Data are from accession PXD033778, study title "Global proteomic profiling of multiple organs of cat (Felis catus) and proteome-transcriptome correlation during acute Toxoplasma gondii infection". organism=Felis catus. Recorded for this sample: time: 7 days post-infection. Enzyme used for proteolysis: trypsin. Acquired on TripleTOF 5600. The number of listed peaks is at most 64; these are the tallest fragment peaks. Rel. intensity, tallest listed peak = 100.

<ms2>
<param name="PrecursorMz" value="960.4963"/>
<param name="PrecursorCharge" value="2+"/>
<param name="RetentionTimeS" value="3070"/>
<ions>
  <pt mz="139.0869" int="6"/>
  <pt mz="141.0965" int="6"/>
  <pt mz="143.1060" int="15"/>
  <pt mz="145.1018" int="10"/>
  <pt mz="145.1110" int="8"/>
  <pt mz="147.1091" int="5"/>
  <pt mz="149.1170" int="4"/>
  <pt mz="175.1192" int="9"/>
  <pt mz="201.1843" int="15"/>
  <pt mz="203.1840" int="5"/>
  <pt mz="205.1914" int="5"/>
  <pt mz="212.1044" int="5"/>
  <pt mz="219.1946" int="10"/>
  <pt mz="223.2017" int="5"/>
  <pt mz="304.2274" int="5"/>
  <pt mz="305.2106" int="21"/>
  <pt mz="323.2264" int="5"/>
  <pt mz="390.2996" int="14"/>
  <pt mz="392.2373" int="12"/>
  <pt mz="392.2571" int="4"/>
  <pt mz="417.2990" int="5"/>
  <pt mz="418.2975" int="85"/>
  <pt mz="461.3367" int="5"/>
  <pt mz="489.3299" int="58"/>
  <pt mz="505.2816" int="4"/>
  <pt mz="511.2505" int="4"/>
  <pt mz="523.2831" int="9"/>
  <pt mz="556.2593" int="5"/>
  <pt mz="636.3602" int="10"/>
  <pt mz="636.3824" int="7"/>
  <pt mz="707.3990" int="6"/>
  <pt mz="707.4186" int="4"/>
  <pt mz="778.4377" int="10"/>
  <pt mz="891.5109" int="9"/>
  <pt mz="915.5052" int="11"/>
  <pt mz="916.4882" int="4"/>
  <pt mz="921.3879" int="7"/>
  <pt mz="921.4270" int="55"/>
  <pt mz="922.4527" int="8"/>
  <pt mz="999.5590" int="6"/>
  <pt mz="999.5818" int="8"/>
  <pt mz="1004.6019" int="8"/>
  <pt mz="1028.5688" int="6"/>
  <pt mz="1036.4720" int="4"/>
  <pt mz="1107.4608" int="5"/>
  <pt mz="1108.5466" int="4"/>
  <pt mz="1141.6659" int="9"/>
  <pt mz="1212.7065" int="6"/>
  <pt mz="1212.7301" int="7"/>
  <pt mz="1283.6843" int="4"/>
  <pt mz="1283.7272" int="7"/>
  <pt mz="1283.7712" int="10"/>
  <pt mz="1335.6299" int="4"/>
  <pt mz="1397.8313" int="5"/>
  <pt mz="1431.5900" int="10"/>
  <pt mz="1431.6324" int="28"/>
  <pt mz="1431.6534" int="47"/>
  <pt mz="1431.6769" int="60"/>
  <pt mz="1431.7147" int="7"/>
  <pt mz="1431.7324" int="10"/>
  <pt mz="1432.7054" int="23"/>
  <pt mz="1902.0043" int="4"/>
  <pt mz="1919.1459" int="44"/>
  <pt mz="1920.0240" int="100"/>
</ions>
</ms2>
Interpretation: (+304.21)-IAPNLADFAFSMYR (prob. 0.90)
Chemical formula: C82[13C]7H134N21[15N]O23S
Calculated monoisotopic mass: 1918.9918 Da
Intensity explained: 36%
Cleavages seen: 6 of 13
Taxon: Felis catus
Measured neutral mass: 1918.978 Da
Stretches of unproven order: P3-A6, F8-F10, S11-Y13
Marked peaks: y1 (175.1192) | tag ion (305.2106) | a1 (390.2996) | b1 (418.2975) | a2 (461.3367) | b2 (489.3299) | internal PNLAD (511.2505) | y4 (556.2593) | y7 (921.4270) | b7 (999.5818) | y8 (1036.4720) | y12 (1431.6769)